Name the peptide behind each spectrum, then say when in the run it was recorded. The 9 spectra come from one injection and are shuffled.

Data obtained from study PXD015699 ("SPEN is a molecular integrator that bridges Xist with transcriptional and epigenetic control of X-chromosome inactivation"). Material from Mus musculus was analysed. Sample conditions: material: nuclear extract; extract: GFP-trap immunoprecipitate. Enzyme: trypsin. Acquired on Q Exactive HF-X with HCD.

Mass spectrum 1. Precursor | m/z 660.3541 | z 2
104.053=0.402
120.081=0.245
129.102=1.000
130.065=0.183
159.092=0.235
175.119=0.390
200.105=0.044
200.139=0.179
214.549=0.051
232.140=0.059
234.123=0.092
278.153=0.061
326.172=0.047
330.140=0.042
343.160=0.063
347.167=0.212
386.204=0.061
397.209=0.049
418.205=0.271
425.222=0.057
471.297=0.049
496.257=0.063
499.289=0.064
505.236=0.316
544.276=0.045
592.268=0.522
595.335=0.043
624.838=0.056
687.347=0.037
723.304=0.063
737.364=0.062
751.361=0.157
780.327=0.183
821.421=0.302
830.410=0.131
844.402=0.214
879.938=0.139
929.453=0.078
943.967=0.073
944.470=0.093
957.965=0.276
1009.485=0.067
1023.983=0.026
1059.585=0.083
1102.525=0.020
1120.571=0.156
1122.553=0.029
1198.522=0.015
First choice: AKGEIPEVAFMK
Probability correct: 99%
Other candidates: nothing close
What each peak is: 278.153 y2, 425.222 y3, 496.257 y4, 595.335 y5, 821.421 y7, 1120.571 y10, 624.838 y11^2+, 200.139 b2, 386.204 b4, 499.289 b5, 129.102 y1-H2O, 326.172 int(PEV), 397.209 int(GEIP), 544.276 int(PEVAF), 104.053 imm. M, 120.081 imm. F
Retention time: 49.7 min

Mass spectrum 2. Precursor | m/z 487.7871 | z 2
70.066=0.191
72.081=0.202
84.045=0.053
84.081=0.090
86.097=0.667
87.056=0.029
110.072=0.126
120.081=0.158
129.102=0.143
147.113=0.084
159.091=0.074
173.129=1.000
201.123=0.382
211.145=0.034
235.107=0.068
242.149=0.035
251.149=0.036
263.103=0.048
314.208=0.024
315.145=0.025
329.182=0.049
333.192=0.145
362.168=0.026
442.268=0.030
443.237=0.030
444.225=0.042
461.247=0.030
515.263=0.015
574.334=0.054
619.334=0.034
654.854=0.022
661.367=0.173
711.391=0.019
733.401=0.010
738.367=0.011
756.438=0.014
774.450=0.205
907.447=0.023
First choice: SLLSLQWK
Probability correct: 99%
Other candidates: nothing close
What each peak is: 147.113 y1, 333.192 y2, 461.247 y3, 574.334 y4, 661.367 y5, 774.450 y6, 201.123 b2, 314.208 b3, 129.102 y1-H2O, 443.237 y3-H2O, 444.225 y3-NH3, 756.438 y6-H2O, 173.129 a2, 242.149 int(LQ), 315.145 int(QW), 329.182 int(SLQ), 442.268 int(LSLQ), 515.263 int(SLQW), 84.045 imm. Q-NH3, 84.081 imm. K-NH3, 86.097 imm. L/I, 159.091 imm. W
Retention time: 65.7 min

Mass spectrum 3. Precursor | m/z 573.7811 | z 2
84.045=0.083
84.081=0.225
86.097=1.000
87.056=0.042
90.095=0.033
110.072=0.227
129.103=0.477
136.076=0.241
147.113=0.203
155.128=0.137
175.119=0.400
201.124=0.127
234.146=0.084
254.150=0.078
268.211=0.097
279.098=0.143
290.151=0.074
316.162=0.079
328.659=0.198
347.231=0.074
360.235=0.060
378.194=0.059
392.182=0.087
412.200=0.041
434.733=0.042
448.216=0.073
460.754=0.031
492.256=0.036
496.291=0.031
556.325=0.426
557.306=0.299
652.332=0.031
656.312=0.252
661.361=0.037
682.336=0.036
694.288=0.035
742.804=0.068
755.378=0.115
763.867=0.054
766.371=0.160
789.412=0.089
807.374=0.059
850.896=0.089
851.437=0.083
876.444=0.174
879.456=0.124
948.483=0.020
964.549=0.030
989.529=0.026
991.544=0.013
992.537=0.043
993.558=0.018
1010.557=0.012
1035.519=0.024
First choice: YDIVHASGER
Probability correct: 99%
Other candidates: nothing close
What each peak is: 175.119 y1, 448.216 y4, 656.312 y6, 328.659 y6^2+, 755.378 y7, 378.194 y7^2+, 434.733 y8^2+, 279.098 b2, 392.182 b3, 851.437 y8-NH3, 84.045 imm. E-H2O, 86.097 imm. L/I, 110.072 imm. H, 136.076 imm. Y
Retention time: 28.7 min

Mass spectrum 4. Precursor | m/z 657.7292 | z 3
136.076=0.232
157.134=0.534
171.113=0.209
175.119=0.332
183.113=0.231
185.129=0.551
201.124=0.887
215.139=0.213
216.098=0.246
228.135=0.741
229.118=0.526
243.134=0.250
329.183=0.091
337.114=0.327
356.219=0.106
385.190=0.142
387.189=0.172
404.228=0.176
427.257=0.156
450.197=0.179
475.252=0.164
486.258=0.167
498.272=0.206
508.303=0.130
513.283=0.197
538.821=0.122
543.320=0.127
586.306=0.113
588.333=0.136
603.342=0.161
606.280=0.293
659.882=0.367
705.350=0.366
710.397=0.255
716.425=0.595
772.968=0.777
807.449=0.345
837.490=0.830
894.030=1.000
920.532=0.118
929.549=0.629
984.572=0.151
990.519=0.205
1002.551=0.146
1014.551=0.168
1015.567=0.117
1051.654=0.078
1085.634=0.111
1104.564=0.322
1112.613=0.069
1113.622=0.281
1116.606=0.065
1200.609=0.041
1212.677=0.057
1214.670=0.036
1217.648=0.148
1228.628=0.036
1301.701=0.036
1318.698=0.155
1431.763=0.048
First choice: LALELLLERLPPTHSLR
Probability correct: 99%
Other candidates: nothing close
What each peak is: 175.119 y1, 710.397 y6, 807.449 y7, 404.228 y7^2+, 920.532 y8, 538.821 y9^2+, 603.342 y10^2+, 659.882 y11^2+, 716.425 y12^2+, 772.968 y13^2+, 837.490 y14^2+, 894.030 y15^2+, 929.549 y16^2+, 185.129 b2, 427.257 b4, 1051.654 b9, 157.134 a2, 183.113 int(SL-H2O), 201.124 int(SL), 215.139 int(LE-CO), 243.134 int(LE), 356.219 int(LEL)
Probable co-eluting peptide: LNVSQLTINTAIVYMHR/3 at m/z 658.36, with 228.135 b2, 606.280 y4, 705.350 y5, 990.519 y8, 1104.564 y9, 1217.648 y10, 1318.698 y11
Retention time: 75.3 min

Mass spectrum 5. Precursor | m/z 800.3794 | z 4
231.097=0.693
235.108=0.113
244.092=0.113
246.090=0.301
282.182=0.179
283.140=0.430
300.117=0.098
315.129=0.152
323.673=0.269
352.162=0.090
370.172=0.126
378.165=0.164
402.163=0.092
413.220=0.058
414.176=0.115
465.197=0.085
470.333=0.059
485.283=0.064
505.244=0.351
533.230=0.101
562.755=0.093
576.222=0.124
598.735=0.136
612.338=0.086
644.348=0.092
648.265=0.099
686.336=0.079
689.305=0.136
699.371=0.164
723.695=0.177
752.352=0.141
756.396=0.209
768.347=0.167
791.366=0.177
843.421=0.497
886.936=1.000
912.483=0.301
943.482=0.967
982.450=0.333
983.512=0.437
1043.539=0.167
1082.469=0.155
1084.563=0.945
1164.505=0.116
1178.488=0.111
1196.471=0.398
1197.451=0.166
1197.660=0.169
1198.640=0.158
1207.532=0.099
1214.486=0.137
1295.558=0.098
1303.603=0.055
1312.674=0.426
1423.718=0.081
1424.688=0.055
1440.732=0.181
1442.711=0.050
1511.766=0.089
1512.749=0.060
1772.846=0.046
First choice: TEFSGSNSSSETVLSSSAQDITAVNSSSYKK
Probability correct: 99%
Other candidates: nothing close
What each peak is: 612.338 y5, 699.371 y6, 912.483 y8, 983.512 y9, 1084.563 y10, 1197.660 y11, 1312.674 y12, 1440.732 y13, 1511.766 y14, 756.396 y14^2+, 843.421 y16^2+, 1772.846 y17, 886.936 y17^2+, 943.482 y18^2+, 1043.539 y20^2+, 231.097 b2, 378.165 b3, 465.197 b4, 1214.486 b12, 1423.718 y13-NH3, 1196.471 b12-H2O, 1197.451 b12-NH3, 1295.558 b13-H2O, 235.108 int(FS), 244.092 int(QD), 315.129 int(AQD), 402.163 int(SAQD)
Retention time: 57.0 min

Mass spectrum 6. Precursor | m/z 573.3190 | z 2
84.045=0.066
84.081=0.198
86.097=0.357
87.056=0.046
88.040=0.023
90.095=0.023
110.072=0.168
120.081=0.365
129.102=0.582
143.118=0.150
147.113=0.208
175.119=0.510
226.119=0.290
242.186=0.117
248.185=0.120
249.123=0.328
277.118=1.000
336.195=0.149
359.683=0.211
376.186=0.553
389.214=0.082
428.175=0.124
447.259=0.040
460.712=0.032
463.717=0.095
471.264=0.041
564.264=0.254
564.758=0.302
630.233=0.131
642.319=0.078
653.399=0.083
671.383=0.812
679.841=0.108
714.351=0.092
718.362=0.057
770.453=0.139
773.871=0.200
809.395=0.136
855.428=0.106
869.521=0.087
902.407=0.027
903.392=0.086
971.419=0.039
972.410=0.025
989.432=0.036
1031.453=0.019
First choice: FEVVPGKNQK
Probability correct: 99%
Other candidates: nothing close
What each peak is: 147.113 y1, 389.214 y3, 671.383 y6, 336.195 y6^2+, 770.453 y7, 869.521 y8, 277.118 b2, 376.186 b3, 129.102 y1-H2O, 249.123 a2, 84.045 imm. E-H2O, 84.081 imm. K-NH3, 87.056 imm. N, 120.081 imm. F
Retention time: 27.0 min

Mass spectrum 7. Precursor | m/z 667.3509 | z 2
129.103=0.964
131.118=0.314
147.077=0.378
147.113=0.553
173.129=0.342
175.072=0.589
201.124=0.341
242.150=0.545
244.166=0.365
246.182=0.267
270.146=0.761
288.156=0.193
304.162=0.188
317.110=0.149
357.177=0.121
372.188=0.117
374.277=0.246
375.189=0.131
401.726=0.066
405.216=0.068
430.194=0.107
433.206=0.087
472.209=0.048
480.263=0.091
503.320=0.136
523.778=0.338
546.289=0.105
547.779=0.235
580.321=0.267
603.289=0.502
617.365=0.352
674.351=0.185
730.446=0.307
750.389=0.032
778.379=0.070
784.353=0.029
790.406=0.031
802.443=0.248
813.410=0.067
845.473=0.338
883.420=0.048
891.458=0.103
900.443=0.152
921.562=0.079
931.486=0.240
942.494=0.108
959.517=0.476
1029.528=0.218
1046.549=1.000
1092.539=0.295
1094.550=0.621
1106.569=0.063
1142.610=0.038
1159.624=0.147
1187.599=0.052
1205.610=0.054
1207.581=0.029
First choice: SSLSNDINEKVK
Probability correct: 99%
Other candidates: nothing close
What each peak is: 147.113 y1, 246.182 y2, 374.277 y3, 503.320 y4, 617.365 y5, 730.446 y6, 845.473 y7, 959.517 y8, 480.263 y8^2+, 1046.549 y9, 523.778 y9^2+, 1159.624 y10, 580.321 y10^2+, 175.072 b2, 288.156 b3, 375.189 b4, 1187.599 b11, 129.103 y1-H2O, 942.494 y8-NH3, 1029.528 y9-NH3, 1142.610 y10-NH3, 270.146 b3-H2O, 357.177 b4-H2O, 472.209 b5-NH3, 147.077 a2, 173.129 int(SL-CO), 201.124 int(SL), 317.110 int(SND), 372.188 int(NEK), 430.194 int(LSND)
Retention time: 28.6 min

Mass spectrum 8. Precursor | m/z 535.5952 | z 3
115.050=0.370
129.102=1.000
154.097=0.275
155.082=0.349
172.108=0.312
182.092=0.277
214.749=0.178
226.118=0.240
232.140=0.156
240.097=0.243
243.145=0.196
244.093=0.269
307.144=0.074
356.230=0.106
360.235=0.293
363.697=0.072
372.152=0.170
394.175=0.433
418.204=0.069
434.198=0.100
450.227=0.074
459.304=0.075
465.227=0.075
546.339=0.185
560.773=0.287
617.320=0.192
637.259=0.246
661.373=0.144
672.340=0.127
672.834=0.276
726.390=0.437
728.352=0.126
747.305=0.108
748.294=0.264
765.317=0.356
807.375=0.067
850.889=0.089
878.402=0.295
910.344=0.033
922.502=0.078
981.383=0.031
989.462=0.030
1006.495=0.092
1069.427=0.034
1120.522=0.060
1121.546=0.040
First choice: GGEQINKIQQDSGCK
Probability correct: 99%
Other candidates: nothing close
What each peak is: 307.144 y3, 394.175 y4, 637.259 y6, 765.317 y7, 878.402 y8, 1006.495 y9, 1120.522 y10, 560.773 y10^2+, 617.320 y11^2+, 115.050 b2, 244.093 b3, 372.152 b4, 129.102 y1-H2O, 747.305 y7-H2O, 748.294 y7-NH3, 989.462 y9-NH3, 672.340 y12-H2O^2+, 672.834 y12-NH3^2+, 243.145 int(NK), 356.230 int(INK)
Retention time: 26.3 min

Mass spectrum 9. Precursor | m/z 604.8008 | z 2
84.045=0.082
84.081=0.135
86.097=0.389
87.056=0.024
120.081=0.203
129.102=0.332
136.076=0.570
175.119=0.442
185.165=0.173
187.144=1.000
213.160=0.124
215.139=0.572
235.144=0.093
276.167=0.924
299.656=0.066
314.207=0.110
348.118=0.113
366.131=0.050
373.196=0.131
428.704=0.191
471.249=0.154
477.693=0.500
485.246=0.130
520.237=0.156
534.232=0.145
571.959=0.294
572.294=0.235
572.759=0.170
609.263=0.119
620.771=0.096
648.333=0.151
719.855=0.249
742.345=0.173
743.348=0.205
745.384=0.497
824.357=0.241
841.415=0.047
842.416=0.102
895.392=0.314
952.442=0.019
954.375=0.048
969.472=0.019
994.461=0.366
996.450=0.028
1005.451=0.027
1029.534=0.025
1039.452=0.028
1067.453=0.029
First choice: TIVASQSSMER
Probability correct: 99%
Other candidates: nothing close
What each peak is: 175.119 y1, 609.263 y5, 824.357 y7, 895.392 y8, 994.461 y9, 215.139 b2, 314.207 b3, 187.144 a2, 84.045 imm. E-H2O, 86.097 imm. L/I
Retention time: 29.1 min